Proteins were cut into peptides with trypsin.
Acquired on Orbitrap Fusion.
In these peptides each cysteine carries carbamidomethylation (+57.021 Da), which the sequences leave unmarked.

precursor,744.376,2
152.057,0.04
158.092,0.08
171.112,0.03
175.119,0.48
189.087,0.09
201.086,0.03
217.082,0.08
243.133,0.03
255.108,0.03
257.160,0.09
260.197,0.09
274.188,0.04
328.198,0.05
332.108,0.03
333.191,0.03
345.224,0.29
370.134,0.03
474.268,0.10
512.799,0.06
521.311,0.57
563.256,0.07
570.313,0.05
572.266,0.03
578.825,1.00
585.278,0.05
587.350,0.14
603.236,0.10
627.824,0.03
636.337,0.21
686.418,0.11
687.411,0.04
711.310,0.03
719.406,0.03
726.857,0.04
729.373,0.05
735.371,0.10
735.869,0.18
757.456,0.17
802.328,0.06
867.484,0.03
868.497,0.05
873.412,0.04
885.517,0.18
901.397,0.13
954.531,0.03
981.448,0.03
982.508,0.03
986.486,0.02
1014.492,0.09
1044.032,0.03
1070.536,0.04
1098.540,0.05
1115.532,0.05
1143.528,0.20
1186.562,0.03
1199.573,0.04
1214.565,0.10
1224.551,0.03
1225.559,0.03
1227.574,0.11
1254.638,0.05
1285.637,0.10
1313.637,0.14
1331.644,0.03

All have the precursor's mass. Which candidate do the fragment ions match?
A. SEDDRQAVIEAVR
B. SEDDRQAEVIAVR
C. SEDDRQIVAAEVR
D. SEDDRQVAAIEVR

Select A (SEDDRQAVIEAVR). How many b and y ions match? 21 for A, 17 for B, 14 for C and 14 for D.

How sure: very high
Peak annotations: 158.092 = y1-NH3 | 171.112 = int. AV | 175.119 = y1 | 189.087 = a2 | 201.086 = int. EA | 217.082 = b2 | 243.133 = int. IE | 257.160 = y2-NH3 | 274.188 = y2 | 328.198 = y3-NH3 | 332.108 = b3 | 345.224 = y3 | 474.268 = y4 | 512.799 = y9-NH3++ | 521.311 = y9++ | 563.256 = b10-H2O++ | 570.313 = y10-NH3++ | 572.266 = b10++ | 578.825 = y10++ | 587.350 = y5 | 603.236 = b5 | 627.824 = y11-NH3++ | 636.337 = y11++ | 686.418 = y6 | 735.371 = prec-H2O++ | 735.869 = prec-NH3++ | 757.456 = y7 | 802.328 = b7 | 885.517 = y8 | 901.397 = b8 | 986.486 = a9 | 1014.492 = b9 | 1115.532 = a10 | 1143.528 = b10 | 1186.562 = a11 | 1214.565 = b11 | 1254.638 = y11-NH3 | 1285.637 = a12 | 1313.637 = b12